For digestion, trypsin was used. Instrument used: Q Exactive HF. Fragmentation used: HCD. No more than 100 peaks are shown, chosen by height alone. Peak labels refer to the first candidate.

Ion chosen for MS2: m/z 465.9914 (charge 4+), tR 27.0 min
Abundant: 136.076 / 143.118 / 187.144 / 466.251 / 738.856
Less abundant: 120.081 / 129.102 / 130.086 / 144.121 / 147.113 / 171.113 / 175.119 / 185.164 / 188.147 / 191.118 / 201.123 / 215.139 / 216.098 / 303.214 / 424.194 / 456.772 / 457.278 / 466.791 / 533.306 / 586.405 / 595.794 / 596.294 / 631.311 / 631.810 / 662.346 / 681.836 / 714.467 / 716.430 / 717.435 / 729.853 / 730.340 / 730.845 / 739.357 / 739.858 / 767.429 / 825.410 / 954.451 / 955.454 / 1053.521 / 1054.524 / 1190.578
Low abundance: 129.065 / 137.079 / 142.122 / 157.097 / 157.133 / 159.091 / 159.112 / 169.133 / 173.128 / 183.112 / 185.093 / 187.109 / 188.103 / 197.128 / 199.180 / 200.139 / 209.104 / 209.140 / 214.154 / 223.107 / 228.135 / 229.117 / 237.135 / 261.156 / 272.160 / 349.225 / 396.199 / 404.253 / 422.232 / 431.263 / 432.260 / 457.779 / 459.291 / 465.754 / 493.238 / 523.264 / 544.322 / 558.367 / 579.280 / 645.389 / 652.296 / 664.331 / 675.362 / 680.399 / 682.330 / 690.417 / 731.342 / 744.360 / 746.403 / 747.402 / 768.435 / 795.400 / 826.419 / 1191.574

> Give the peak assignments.
175.119 -> y1, 303.214 -> y2, 432.260 -> y3, 533.306 -> y4, 662.346 -> y5, 825.410 -> y6, 954.451 -> y7, 681.836 -> y11^2, 738.856 -> y12^2, 795.400 -> y13^2, 171.113 -> b2, 272.160 -> b3, 729.853 -> y12-H2O^2, 730.340 -> y12-NH3^2, 143.118 -> a2, 136.076 -> imm. Y, 137.079 -> imm. Y iso1, 144.121 -> a2 iso1, 730.845 -> y12-NH3^2 iso1, 731.342 -> y12-NH3^2 iso2, 739.357 -> y12^2 iso1, 739.858 -> y12^2 iso2, 826.419 -> y6 iso1, 955.454 -> y7 iso1

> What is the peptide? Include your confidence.
- GITINSAHIEYETEKR | 0.99

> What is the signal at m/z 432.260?
It is y3 at m/z 432.260: the last 3 residues (EKR), charge 1+.

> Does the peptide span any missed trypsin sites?
After K15; 1 in total.

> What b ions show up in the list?
b2 and b3.